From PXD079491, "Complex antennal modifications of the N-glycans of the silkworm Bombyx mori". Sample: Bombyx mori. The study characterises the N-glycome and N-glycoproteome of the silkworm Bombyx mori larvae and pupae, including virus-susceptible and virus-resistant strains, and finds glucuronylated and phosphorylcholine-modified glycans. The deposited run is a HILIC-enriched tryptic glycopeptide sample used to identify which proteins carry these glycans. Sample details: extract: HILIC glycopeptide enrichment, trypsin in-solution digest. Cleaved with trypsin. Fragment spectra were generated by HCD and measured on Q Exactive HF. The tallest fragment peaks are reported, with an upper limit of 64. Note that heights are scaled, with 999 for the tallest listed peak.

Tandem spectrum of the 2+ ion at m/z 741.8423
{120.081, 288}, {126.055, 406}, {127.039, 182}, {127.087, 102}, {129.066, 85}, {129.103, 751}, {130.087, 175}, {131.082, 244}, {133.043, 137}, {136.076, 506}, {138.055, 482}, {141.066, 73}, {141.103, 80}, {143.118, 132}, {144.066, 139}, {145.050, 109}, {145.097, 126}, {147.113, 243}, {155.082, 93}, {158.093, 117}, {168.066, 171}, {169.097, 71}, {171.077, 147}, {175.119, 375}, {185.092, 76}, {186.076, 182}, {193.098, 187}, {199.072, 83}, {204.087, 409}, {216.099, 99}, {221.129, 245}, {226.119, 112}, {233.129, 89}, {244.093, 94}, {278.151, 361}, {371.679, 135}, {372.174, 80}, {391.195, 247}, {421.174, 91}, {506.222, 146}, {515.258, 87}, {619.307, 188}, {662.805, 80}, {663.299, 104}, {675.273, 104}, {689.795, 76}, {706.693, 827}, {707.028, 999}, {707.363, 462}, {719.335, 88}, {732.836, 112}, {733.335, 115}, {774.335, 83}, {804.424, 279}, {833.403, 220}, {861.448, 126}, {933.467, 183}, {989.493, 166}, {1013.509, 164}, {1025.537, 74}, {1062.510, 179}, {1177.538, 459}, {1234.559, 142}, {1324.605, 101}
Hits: {"GYDSAGVAVDSADQK": "90%"}
Mods: none
Elemental formula: C61H95N17O26
Monoisotopic mass: 1481.6634 Da
Error: +4.5 ppm
Matched intensity: 19%
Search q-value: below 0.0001
Species: Bombyx mori
Order not shown by the fragments: G1-A5, G6-V7, A8-V9, D10-Q14
Ions assigned: y(1)-H2O (129.103), imm(Y) (136.076), y(1) (147.113), y(8) (833.403), a(2) (193.098), y(1)-NH3 (130.087), y(10) (989.493), prec-NH3 2+ (733.335), prec-H2O 2+ (732.836), y(6) (663.299)